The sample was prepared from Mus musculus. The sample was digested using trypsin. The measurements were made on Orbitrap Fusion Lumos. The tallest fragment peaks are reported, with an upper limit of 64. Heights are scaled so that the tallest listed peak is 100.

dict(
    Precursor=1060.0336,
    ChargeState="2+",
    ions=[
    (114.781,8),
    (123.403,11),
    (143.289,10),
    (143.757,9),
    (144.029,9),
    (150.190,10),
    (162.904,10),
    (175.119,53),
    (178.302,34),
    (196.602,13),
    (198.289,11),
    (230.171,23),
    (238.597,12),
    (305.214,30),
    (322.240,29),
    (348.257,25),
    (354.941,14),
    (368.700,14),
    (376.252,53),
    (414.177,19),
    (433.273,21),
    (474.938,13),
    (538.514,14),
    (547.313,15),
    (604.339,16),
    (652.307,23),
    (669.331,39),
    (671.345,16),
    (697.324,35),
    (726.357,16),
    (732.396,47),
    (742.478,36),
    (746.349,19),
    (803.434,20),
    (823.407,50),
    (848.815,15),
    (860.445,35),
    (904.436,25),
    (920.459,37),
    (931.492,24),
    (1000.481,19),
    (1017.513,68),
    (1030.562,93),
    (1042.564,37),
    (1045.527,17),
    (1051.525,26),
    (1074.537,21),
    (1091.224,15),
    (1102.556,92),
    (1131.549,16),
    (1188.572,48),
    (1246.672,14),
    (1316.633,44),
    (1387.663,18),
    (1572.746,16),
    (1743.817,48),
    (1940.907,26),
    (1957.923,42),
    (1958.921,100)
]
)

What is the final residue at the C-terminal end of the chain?
R, that is, arginine.

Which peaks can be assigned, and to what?
y1 175.119
y7 669.331
y8 726.357
y9 823.407
y10 920.459
y11 1017.513
y12 1074.537
y13 1131.549
y14 1188.572
y16 1316.633
y17 1387.663
y20 1572.746
y23 1743.817
b1 376.252
b2 433.273
b4 547.313
b5 604.339
b7 732.396
b8 803.434
b9 860.445
b10 931.492
b12 1045.527
b13 1102.556
y7-NH3 652.307
y11-NH3 1000.481
a1 348.257
precursor-NH3(2+) 1051.525
tag ion 305.214

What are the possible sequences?
(+304.21)-AGGGGGAAGAGGGPPPGPPGAGDR
Assignment confidence: 99%

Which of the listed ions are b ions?
b1, b2, b4, b5, b7, b8, b9, b10, b12 and b13.